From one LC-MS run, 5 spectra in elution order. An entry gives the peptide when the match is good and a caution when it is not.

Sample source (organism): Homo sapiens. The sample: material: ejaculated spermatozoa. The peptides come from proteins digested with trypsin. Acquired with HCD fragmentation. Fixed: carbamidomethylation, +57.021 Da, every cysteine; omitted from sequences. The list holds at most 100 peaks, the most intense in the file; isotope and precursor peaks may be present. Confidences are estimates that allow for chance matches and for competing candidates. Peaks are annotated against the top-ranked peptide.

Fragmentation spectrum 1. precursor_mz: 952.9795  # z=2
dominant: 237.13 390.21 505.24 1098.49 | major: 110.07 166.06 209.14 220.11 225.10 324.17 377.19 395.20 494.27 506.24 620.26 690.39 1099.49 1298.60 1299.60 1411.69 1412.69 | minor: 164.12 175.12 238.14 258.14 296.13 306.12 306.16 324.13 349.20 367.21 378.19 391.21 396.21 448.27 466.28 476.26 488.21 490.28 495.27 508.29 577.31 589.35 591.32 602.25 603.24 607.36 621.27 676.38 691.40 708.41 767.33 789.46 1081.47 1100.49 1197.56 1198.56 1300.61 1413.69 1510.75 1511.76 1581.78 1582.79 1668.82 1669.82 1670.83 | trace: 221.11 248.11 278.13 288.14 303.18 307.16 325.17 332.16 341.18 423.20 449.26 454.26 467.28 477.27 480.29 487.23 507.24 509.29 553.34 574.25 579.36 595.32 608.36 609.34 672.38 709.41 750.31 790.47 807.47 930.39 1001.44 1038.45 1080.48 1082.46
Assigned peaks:
175.12	y1 +R
303.18	y2 +Q
390.21	y3 +S
505.24	y4 +D
620.26	y5 +N(+0.98)
767.33	y6 +F
930.39	y7 +Y
1001.44	y8 +A
1098.49	y9 +P
1197.56	y10 +V
1298.60	y11 +T
1411.69	y12 +I
1510.75	y13 +V
1581.78	y14 +A
1668.82	y15 +S
237.13	b2 +VH
324.17	b3 +S
395.20	b4 +A
494.27	b5 +V
607.36	b6 +I
708.41	b7 +T
807.47	b8 +V
487.23	y4-H2O
488.21	y4-NH3
602.25	y5-H2O
603.24	y5-NH3
750.31	y6-NH3
1080.48	y9-H2O
1081.47	y9-NH3
306.16	b3-H2O
377.19	b4-H2O
476.26	b5-H2O
589.35	b6-H2O
690.39	b7-H2O
789.46	b8-H2O
209.14	a2
367.21	a4
466.28	a5
579.36	a6
225.10	internal HS
258.14	internal SAV
278.13	internal HSA-H2O
296.13	internal HSA
332.16	internal PAY
110.07	immonium H
238.14	b2 iso1
307.16	b3-H2O iso1
325.17	b3 iso1
378.19	b4-H2O iso1
391.21	y3 iso1
396.21	b4 iso1
467.28	a5 iso1
477.27	b5-H2O iso1
495.27	b5 iso1
506.24	y4 iso1
507.24	y4 iso2
608.36	b6 iso1
621.27	y5 iso1
691.40	b7-H2O iso1
709.41	b7 iso1
790.47	b8-H2O iso1
1082.46	y9-NH3 iso1
1099.49	y9 iso1
1100.49	y9 iso2
1198.56	y10 iso1
1299.60	y11 iso1
1300.61	y11 iso2
1412.69	y12 iso1
1413.69	y12 iso2
1511.76	y13 iso1
1582.79	y14 iso1
1669.82	y15 iso1
1670.83	y15 iso2
Match: VHSAVITVPAYFN(+0.98)DSQR, probability 99%
Matched intensity: 87%

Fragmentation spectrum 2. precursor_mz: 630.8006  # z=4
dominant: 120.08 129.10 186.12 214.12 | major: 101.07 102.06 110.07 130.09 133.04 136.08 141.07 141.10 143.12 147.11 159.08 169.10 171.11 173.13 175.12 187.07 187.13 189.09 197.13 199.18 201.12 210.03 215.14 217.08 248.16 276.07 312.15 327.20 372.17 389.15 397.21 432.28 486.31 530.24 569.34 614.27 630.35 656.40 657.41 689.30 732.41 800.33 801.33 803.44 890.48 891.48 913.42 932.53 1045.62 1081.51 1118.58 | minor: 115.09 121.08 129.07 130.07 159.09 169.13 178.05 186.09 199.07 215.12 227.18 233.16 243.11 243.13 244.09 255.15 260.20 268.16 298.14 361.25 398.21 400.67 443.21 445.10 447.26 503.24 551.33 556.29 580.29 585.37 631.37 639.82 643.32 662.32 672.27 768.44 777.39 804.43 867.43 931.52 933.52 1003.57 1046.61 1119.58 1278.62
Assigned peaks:
147.11	y1 +K
248.16	y2 +T
361.25	y3 +L
432.28	y4 +A
569.34	y5 +H
732.41	y6 +Y
803.44	y7 +A
890.48	y8 +S
1003.57	y9 +L
1118.58	y10 +D
1278.62	y11 +C
639.82	y11++
187.07	b2 +AD
672.27	b6
800.33	b7 +Q
400.67	b7++
913.42	b8 +I
129.10	y1-H2O
130.09	y1-NH3
551.33	y5-H2O
159.08	a2
372.17	internal FSH
389.15	internal ICD
101.07	immonium Q
102.06	immonium E
110.07	immonium H
120.08	immonium F
133.04	immonium C(cam)
136.08	immonium Y
121.08	immonium F iso1
801.33	b7 iso1
891.48	y8 iso1
1119.58	y10 iso1
Match: ADFSHNQISEICDLSAYHALTK, probability 99%
Matched intensity: 40%

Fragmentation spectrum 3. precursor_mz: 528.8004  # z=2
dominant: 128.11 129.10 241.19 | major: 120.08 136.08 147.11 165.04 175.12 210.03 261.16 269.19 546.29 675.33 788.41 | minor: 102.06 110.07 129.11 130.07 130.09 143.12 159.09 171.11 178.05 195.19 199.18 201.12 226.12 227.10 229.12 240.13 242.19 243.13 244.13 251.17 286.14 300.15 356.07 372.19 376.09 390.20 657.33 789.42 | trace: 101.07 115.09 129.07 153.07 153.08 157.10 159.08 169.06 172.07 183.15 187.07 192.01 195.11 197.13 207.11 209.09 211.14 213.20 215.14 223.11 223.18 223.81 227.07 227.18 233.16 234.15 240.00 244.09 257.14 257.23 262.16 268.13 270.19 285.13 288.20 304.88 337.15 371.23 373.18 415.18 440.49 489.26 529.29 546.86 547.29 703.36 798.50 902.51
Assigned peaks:
147.11	y1 +K
261.16	y2 +N
390.20	y3 +E
489.26	y4 +V
546.29	y5 +G
675.33	y6 +E
788.41	y7 +L
269.19	b2 +(+42.01)-LL
129.10	y1-H2O
130.09	y1-NH3
244.13	y2-NH3
372.19	y3-H2O
373.18	y3-NH3
657.33	y6-H2O
251.17	b2-H2O
128.11	a1
241.19	a2
157.10	internal GV
159.08	internal EG-CO
169.06	internal EG-H2O
187.07	internal EG
199.18	internal LL-CO
201.12	internal VE-CO
215.14	internal LE-CO
227.18	internal LL
229.12	internal VE
243.13	internal LE
244.09	internal EN
268.13	internal EGV-H2O
286.14	internal EGV
300.15	internal LEG
415.18	internal EGVE
102.06	immonium E
129.11	a1 iso1
242.19	a2 iso1
262.16	y2 iso1
270.19	b2 iso1
547.29	y5 iso1
789.42	y7 iso1
Match: (+42.01)-LLLEGVENK, probability 99%
Matched intensity: 63%

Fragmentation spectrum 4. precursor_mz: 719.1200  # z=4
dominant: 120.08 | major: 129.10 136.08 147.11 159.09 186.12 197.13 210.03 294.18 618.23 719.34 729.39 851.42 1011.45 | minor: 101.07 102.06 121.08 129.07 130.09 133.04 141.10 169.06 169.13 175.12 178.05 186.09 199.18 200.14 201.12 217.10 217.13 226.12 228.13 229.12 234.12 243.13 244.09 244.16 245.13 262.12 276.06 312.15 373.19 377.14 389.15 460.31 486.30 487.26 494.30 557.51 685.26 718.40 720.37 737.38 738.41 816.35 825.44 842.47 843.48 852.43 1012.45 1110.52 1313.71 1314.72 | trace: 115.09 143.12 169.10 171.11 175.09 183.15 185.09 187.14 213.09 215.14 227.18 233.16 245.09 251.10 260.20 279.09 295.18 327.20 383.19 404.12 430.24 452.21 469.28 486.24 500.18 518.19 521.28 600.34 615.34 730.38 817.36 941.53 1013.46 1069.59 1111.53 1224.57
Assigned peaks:
147.11	y1 +K
244.16	y2 +P
486.30	y5 +GGK
615.34	y6 +E
729.39	y7 +N
842.47	y8 +I
941.53	y9 +V
1069.59	y10 +Q
1313.71	y12 +PF
262.12	b2 +FN
377.14	b3 +D
129.10	y1-H2O
130.09	y1-NH3
469.28	y5-NH3
825.44	y8-NH3
234.12	a2
244.09	internal EGG
312.15	internal DPV
327.20	internal VVQ
373.19	internal PFQ
101.07	immonium Q
102.06	immonium E
120.08	immonium F
159.09	immonium W
121.08	immonium F iso1
245.09	internal EGG iso1
843.48	y8 iso1
1314.72	y12 iso1
Match: FNDPVVQADM(+15.99)KLWPFQVINEGGKPK, probability 90%
Matched intensity: 38%

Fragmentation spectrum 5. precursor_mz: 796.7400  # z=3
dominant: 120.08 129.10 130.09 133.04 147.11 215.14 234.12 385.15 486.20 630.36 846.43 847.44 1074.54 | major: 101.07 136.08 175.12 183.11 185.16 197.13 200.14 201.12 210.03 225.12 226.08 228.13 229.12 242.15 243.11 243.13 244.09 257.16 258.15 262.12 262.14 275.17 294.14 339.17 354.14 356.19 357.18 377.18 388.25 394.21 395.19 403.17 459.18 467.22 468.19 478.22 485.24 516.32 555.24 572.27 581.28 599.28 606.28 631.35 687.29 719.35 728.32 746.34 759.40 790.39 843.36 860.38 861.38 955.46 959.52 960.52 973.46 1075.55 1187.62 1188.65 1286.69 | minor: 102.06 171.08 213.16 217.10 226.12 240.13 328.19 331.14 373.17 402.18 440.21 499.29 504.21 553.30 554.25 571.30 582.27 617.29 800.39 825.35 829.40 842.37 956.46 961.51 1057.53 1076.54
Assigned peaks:
147.11	y1 +K
275.17	y2 +Q
388.25	y3 +L
516.32	y4 +Q
630.36	y5 +N
759.40	y6 +E
846.43	y7 +S
959.52	y8 +L
1074.54	y9 +D
1187.62	y10 +L
1286.69	y11 +V
243.13	b2 +EL
403.17	b3 +C
504.21	b4 +T
617.29	b5 +L
746.34	b6 +E
860.38	b7 +N
973.46	b8 +L
129.10	y1-H2O
130.09	y1-NH3
257.16	y2-H2O
258.15	y2-NH3
499.29	y4-NH3
829.40	y7-NH3
225.12	b2-H2O
385.15	b3-H2O
486.20	b4-H2O
599.28	b5-H2O
728.32	b6-H2O
842.37	b7-H2O
843.36	b7-NH3
955.46	b8-H2O
102.06	a1
215.14	a2
183.11	internal LS-H2O
185.16	internal VL-CO
200.14	internal NL-CO
201.12	internal LS
213.16	internal VL
226.08	internal EN-H2O
228.13	internal NL
229.12	internal LD
242.15	internal LQ
243.11	internal NQ
244.09	internal EN
328.19	internal VLD
339.17	internal LEN-H2O
356.19	internal NLQ
357.18	internal LEN
459.18	internal SENQ
485.24	internal ENLQ
101.07	immonium Q
133.04	immonium C(cam)
847.44	y7 iso1
861.38	b7 iso1
956.46	b8-H2O iso1
960.52	y8 iso1
961.51	y8 iso2
Match: ELCTLENLQVLDLSENQLQK with an M+1 precursor, probability 80% or ELCTLENLQ(+0.98)VLDLSENQLQK, probability 10%